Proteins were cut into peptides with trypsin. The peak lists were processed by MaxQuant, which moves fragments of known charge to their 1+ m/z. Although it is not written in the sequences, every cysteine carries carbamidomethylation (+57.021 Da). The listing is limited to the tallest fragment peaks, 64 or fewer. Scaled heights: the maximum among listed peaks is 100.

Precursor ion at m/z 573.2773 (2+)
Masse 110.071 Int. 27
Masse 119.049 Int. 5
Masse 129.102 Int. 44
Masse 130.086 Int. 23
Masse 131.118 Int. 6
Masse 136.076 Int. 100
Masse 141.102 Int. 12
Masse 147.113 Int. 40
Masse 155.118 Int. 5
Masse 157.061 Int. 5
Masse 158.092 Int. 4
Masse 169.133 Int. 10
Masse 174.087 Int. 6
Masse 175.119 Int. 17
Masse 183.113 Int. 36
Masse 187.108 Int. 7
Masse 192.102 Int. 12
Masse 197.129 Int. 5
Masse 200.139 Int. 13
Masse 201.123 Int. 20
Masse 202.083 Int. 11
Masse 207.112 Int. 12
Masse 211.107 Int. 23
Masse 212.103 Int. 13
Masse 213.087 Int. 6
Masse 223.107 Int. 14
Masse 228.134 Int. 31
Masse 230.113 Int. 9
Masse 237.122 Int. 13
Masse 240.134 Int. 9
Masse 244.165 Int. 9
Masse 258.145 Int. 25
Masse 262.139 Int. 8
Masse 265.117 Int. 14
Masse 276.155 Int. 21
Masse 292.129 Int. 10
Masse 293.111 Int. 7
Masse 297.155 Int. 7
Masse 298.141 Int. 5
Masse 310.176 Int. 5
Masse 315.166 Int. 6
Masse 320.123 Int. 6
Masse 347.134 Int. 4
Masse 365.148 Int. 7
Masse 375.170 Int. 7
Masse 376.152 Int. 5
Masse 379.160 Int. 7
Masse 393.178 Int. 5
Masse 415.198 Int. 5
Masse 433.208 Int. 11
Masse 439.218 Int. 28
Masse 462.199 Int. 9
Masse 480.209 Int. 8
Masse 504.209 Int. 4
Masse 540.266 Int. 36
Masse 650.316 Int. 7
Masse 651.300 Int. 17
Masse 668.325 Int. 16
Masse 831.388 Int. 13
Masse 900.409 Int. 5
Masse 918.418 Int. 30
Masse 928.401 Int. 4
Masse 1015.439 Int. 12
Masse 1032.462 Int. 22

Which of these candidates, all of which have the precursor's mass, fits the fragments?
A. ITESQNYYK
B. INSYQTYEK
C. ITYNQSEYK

Answer B: INSYQTYEK. Compare the matched b and y ions: 3 for A, 10 for B and 4 for C.

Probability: 99%
Annotation:
* 129.102 = y1-18
* 130.086 = y1-17
* 136.076 = Imm-Y
* 147.113 = y1
* 174.087 = int. NS-28
* 200.139 = a2
* 202.083 = int. NS
* 211.107 = b2-17
* 212.103 = int. QT-18
* 228.134 = b2
* 230.113 = int. QT
* 237.122 = int. TY-28
* 258.145 = y2-18
* 265.117 = int. TY
* 276.155 = y2
* 292.129 = int. YQ
* 293.111 = int. YE
* 297.155 = b3-18
* 298.141 = b3-17
* 315.166 = b3
* 347.134 = int. NSY-18
* 365.148 = int. NSY
* 379.160 = int. SYQ
* 393.178 = int. YQT
* 439.218 = y3
* 480.209 = int. SYQT
* 540.266 = y4
* 650.316 = y5-18
* 651.300 = y5-17
* 668.325 = y5
* 831.388 = y6
* 900.409 = y7-18
* 918.418 = y7
* 1015.439 = y8-17
* 1032.462 = y8